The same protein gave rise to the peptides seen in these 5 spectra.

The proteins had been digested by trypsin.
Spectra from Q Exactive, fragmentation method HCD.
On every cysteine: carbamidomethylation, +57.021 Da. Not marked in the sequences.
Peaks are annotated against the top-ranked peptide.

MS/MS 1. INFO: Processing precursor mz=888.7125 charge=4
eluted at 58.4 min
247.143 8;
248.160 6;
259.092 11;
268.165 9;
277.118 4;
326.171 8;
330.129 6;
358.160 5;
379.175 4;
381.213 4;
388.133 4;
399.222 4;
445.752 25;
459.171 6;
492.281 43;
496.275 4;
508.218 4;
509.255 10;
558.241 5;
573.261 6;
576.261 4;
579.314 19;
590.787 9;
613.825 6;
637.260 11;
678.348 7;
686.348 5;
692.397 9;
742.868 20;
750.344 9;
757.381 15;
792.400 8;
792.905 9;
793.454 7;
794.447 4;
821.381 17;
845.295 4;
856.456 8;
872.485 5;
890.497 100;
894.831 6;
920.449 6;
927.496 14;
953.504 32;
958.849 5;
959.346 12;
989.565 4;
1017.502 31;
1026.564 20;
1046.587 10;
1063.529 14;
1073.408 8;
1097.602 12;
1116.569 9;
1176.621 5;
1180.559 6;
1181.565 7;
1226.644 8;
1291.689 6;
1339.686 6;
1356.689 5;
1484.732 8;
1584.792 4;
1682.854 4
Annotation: {"248.160": "y2", "492.281": "y4", "579.314": "y5", "692.397": "y6", "890.497": "y8", "445.752": "y8^2", "989.565": "y9", "1046.587": "y10", "1291.689": "y13", "856.456": "b8", "927.496": "b9", "1026.564": "b10", "1097.602": "b11", "1226.644": "b12", "613.825": "b12^2", "678.348": "b13^2", "1484.732": "b14", "742.868": "b14^2", "792.400": "b15^2", "1682.854": "b16", "872.485": "y8-H2O", "1339.686": "y27-H2O^2", "247.143": "int. VF", "259.092": "int. EE", "330.129": "int. AEE", "358.160": "int. EEV", "388.133": "int. EEE", "399.222": "int. LLGD", "459.171": "int. AEEE", "496.275": "int. PLLGD", "792.905": "b15^2 13C"}
Leading candidate: KPLLGDMTAVAEEEVVFVSASSGSTGVPTLSPFTK
Reliability: 99%

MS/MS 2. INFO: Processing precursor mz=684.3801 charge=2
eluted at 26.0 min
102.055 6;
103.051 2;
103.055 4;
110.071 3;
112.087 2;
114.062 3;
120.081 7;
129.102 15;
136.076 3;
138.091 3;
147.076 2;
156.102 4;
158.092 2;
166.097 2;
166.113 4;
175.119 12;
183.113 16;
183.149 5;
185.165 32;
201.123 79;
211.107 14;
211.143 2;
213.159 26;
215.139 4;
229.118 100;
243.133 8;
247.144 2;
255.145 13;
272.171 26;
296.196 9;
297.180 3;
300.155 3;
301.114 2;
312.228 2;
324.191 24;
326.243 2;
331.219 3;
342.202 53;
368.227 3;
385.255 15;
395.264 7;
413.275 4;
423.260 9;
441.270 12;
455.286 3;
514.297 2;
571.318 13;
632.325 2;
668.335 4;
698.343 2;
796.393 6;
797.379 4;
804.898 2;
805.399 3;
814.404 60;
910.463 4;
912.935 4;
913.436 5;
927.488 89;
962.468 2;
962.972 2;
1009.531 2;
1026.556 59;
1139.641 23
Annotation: {"175.119": "y1", "272.171": "y2", "385.255": "y3", "514.297": "y4", "571.318": "y5", "814.404": "y7", "927.488": "y8", "1026.556": "y9", "1139.641": "y10", "229.118": "b2", "342.202": "b3", "441.270": "b4", "158.092": "y1-NH3", "255.145": "y2-NH3", "368.227": "y3-NH3", "668.335": "y6-NH3", "796.393": "y7-H2O", "797.379": "y7-NH3", "910.463": "y8-NH3", "1009.531": "y9-NH3", "211.107": "b2-H2O", "324.191": "b3-H2O", "423.260": "b4-H2O", "102.055": "a1", "201.123": "a2", "413.275": "a4", "183.149": "int. LP-CO", "185.165": "int. VI-CO", "211.143": "int. LP", "213.159": "int. VI", "215.139": "int. LE-CO", "243.133": "int. LE", "300.155": "int. GEL", "301.114": "int. ENG", "312.228": "int. VIV", "326.243": "int. IVL", "455.286": "int. IVLE", "112.087": "Imm-R-NH3"}
Leading candidate: EVIVLENGELPR
Reliability: 99%

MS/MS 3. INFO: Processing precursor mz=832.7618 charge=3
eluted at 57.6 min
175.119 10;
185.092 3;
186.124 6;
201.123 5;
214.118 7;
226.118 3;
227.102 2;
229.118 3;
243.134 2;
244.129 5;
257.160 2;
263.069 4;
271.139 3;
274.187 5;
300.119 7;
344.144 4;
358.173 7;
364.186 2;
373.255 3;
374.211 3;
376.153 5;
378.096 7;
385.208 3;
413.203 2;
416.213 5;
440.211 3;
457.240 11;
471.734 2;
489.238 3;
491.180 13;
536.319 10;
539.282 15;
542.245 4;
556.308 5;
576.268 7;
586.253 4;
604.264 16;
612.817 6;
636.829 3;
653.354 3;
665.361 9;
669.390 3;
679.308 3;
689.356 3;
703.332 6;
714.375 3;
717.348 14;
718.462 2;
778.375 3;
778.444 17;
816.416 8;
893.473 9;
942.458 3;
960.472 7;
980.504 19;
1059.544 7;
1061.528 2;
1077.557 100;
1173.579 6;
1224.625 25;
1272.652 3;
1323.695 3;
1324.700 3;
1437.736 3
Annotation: {"175.119": "y1", "274.187": "y2", "373.255": "y3", "536.319": "y4", "665.361": "y5", "778.444": "y6", "893.473": "y7", "980.504": "y8", "1077.557": "y9", "539.282": "y9^2", "1224.625": "y10", "612.817": "y10^2", "1323.695": "y11", "1437.736": "y12", "229.118": "b2", "344.144": "b3", "491.180": "b4", "604.264": "b5", "717.348": "b6", "816.416": "b7", "960.472": "b9", "1059.544": "b10", "1173.579": "b11", "1272.652": "b12", "257.160": "y2-NH3", "586.253": "b5-H2O", "653.354": "b6-CH4SO", "942.458": "b9-H2O", "201.123": "a2", "576.268": "a5", "689.356": "a6", "185.092": "int. PS", "186.124": "int. VN-CO", "214.118": "int. VN", "226.118": "int. VSG-H2O", "243.134": "int. IE", "244.129": "int. VSG", "263.069": "int. DM(ox)", "271.139": "int. GVN", "300.119": "int. PSD", "358.173": "int. SGVN", "374.211": "int. M(ox)LI", "376.153": "int. DM(ox)L", "378.096": "int. DDM(ox)", "413.203": "int. PSDI", "489.238": "int. DM(ox)LI", "542.245": "int. PSDIE", "1324.700": "y11 13C"}
Leading candidate: LDDM(ox)LIVSGVNVFPSDIEYVVR
Reliability: 99%

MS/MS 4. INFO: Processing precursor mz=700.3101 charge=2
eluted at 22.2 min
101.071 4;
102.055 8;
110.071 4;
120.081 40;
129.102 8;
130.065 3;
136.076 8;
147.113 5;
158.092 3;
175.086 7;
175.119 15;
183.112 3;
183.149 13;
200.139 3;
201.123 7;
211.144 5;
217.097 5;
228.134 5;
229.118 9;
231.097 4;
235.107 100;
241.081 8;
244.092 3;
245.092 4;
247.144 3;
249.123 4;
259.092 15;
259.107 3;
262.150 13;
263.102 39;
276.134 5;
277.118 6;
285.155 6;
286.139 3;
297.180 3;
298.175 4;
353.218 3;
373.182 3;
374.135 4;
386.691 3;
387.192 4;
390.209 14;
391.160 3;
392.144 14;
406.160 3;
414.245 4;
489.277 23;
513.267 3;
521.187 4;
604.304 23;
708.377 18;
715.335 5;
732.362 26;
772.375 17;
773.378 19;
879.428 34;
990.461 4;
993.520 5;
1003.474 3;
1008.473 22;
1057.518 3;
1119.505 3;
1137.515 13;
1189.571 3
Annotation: {"175.119": "y1", "262.150": "y2", "390.209": "y3", "489.277": "y4", "604.304": "y5", "732.362": "y6", "879.428": "y7", "1008.473": "y8", "1137.515": "y9", "263.102": "b2", "392.144": "b3", "521.187": "b4", "158.092": "y1-NH3", "373.182": "y3-NH3", "715.335": "y6-NH3", "990.461": "y8-H2O", "1119.505": "y9-H2O", "245.092": "b2-H2O", "374.135": "b3-H2O", "235.107": "a2", "200.139": "int. VQ-CO", "228.134": "int. VQ", "231.097": "int. EE-CO", "241.081": "int. EE-H2O", "244.092": "int. QD", "249.123": "int. FE-CO", "259.092": "int. EE", "259.107": "int. FE-H2O", "276.134": "int. FQ", "277.118": "int. FE", "391.160": "int. FQD", "406.160": "int. FEE", "101.071": "Imm-Q", "102.055": "Imm-E", "120.081": "Imm-F"}
Leading candidate: DFEEFQDVQSR
Reliability: 99%

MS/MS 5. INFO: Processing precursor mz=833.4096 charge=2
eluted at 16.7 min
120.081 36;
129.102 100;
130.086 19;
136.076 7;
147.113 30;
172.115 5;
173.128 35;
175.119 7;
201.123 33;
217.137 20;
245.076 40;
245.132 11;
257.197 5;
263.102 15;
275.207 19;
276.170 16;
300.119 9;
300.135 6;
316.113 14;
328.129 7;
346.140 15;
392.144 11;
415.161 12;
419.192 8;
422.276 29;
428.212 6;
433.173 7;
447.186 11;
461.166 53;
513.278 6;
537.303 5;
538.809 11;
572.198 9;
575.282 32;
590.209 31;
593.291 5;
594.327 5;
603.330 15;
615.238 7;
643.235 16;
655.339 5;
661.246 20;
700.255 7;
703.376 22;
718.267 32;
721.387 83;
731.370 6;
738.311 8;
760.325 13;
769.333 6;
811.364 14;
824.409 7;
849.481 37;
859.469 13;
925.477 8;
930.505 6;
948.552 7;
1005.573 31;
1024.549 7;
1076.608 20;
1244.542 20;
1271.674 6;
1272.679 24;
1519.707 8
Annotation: {"147.113": "y1", "275.207": "y2", "422.276": "y3", "537.303": "y4", "721.387": "y6", "849.481": "y7", "948.552": "y8", "1005.573": "y9", "1076.608": "y10", "538.809": "y10^2", "603.330": "y11^2", "346.140": "b3", "461.166": "b4", "590.209": "b5", "661.246": "b6", "718.267": "b7", "1244.542": "b12", "1519.707": "b14", "129.102": "y1-H2O", "130.086": "y1-NH3", "257.197": "y2-H2O", "703.376": "y6-H2O", "594.327": "y11-H2O^2", "328.129": "b3-H2O", "572.198": "b5-H2O", "643.235": "b6-H2O", "700.255": "b7-H2O", "433.173": "a4", "824.409": "precursor-H2O^2", "245.076": "int. DE", "263.102": "int. FD", "276.170": "int. FK", "300.119": "int. PSD", "316.113": "int. DEA", "392.144": "int. FDE", "428.212": "int. KPSD", "447.186": "int. PSDF", "575.282": "int. PSDFK", "120.081": "Imm-F"}
Leading candidate: (pyro)-QSFDEAGVKPSDFKK
Reliability: 99%

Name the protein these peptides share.
Phenylacetate--CoA ligase (Cthe_2792, A3DJ62, Acetivibrio thermocellus).

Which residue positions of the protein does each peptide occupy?
QSFDEAGVKPSDFKK (43-57), KPLLGDMTAVAEEEVVFVSASSGSTGVPTLSPFTK (79-113), DFEEFQDVQSR (115-125), LDDMLIVSGVNVFPSDIEYVVR (335-356), EVIVLENGELPR (413-424).

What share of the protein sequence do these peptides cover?
95 of 440 residues, which is 22%.